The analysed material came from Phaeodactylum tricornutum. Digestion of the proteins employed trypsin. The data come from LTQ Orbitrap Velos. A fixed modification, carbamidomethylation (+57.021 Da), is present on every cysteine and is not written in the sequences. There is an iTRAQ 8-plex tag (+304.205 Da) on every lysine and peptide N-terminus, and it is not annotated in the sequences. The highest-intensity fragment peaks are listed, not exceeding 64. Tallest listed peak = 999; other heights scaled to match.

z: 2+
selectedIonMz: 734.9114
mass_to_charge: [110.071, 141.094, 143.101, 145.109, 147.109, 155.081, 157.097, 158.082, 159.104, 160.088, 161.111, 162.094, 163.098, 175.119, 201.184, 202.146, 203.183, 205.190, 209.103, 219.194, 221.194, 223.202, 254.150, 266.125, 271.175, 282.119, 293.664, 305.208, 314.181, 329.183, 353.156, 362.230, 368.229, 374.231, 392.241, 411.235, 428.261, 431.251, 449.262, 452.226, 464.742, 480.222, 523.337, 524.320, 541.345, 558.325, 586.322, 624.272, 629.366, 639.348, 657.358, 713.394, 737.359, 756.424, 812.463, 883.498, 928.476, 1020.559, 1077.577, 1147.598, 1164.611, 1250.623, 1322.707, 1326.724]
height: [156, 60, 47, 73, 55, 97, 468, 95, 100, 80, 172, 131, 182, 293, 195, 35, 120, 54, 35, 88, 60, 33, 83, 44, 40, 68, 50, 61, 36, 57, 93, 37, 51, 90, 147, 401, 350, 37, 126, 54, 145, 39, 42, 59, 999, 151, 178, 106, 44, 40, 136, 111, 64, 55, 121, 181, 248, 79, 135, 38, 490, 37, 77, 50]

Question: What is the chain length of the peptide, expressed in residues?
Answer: 12 residues.

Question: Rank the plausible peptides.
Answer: SGHAVGDIPGVR
Conf.: confident, 99%

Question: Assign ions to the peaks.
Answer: 541.345 = y5; 157.097 = int(VG); 411.235 = y4-NH3; 428.261 = y4; 175.119 = y1; 928.476 = b7; 883.498 = y9; 586.322 = b3; 110.071 = imm(H); 558.325 = a3; 392.241 = b1; 464.742 = b7++; 657.358 = b4; 1077.577 = y11; 449.262 = b2; 812.463 = y8; 713.394 = y7; 155.081 = int(PG); 254.150 = int(PGV); 1020.559 = y10; 524.320 = y5-NH3; 756.424 = b5; 629.366 = a4; 266.125 = int(GHA); 639.348 = b4-H2O; 431.251 = b2-H2O; 314.181 = y3-NH3; 209.103 = int(HA)

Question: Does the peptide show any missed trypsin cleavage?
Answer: No, none.

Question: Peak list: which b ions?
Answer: b1, b2, b3, b4, b5 and b7.

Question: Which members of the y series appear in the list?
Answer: y1, y4, y5, y7, y8, y9, y10 and y11.

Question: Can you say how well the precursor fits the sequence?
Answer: Error in ppm: -1.2 (calculated m/z 734.9123).